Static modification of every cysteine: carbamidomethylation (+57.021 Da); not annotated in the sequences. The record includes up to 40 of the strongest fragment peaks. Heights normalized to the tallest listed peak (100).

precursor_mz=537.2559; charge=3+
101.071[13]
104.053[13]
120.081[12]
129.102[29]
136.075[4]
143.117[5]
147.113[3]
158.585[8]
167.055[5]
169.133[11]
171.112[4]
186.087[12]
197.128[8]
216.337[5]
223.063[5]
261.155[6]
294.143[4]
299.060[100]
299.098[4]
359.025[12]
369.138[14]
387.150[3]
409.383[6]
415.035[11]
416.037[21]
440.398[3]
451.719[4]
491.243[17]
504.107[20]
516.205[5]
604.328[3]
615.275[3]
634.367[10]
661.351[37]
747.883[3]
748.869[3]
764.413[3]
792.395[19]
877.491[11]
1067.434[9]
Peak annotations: 101.071 (imm. Q), 104.053 (imm. M), 120.081 (imm. F), 129.102 (y1-H2O), 147.113 (y1), 261.155 (y2), 369.138 (b3-H2O), 387.150 (b3), 451.719 (y8-H2O^2+), 491.243 (y4), 516.205 (b4-H2O), 604.328 (y5), 615.275 (b5-H2O), 661.351 (y6), 792.395 (y7)
Top hit: EEQFVGQMGLTENK (99%)
Modifications: none
Chemical formula: C68H108N18O25S
Calculated mass: 1608.7454 Da
Mass error: +0.3 ppm
Bonds covered: 7 of 13
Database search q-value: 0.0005
Observed mass: 1608.746 Da
Residues the ladder does not order: E1-Q3, F4-Q7, T11-E12

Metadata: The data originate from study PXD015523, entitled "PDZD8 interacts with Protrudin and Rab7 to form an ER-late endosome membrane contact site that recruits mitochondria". The sample under study is from Homo sapiens. The sample: strain: HCT116; material: cells; treatment: DSP crosslinking; extract: immunoprecipitation, on-bead tryptic digest. Digest: trypsin. The instrument was Q Exactive Plus. Note that fragments of known charge are reported as if singly charged.